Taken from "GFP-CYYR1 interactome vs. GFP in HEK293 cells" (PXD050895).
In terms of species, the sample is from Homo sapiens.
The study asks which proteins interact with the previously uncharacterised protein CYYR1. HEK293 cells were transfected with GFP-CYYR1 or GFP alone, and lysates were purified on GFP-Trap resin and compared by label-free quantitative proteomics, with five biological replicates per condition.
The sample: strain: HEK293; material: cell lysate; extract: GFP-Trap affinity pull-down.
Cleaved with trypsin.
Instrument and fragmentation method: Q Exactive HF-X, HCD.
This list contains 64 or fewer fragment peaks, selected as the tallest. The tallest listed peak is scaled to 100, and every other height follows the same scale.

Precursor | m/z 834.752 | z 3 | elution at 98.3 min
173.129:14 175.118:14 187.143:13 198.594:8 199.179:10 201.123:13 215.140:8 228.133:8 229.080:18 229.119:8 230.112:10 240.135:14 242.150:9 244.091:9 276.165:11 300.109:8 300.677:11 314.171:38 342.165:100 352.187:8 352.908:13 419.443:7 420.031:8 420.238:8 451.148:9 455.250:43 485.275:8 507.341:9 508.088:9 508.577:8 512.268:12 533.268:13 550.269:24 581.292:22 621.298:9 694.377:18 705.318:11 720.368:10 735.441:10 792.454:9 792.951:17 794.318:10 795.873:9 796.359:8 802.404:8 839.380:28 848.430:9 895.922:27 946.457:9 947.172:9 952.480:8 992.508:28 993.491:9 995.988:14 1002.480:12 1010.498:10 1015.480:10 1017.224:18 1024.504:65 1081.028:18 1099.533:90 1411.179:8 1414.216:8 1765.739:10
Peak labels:
y1 +R 175.118
y2 +T 276.165
y4 +QE 533.268
y6 +GD 705.318
y9 +PSL 1002.480
y10 +P 1099.533
y10++ 550.269
y14++ 795.873
y15++ +S 839.380
y16++ +L 895.922
y17++ +I 952.480
y18++ +S 995.988
y19++ +G 1024.504
y20++ +L 1081.028
b2 +(ac)-AD 229.080
b3 +L 342.165
b4 +L 455.250
b5 +G 512.268
y19-H2O++ 1015.480
b6-H2O 581.292
b7-H2O 694.377
a3 314.171
int SI-CO 173.129
int SI 201.123
int DL 229.119
int DQ 244.091
int SSM(ox)E 451.148
Putative peptide: (ac)-ADLLGSILSSM(ox)EKPPSLGDQETR (0.99)
Mods: acetylation on the N-terminus and oxidation on M11 | Protein match: Sperm-associated antigen 7 (SPAG7, O75391) | Residues: 2-24 | Observed mass: 2501.234 Da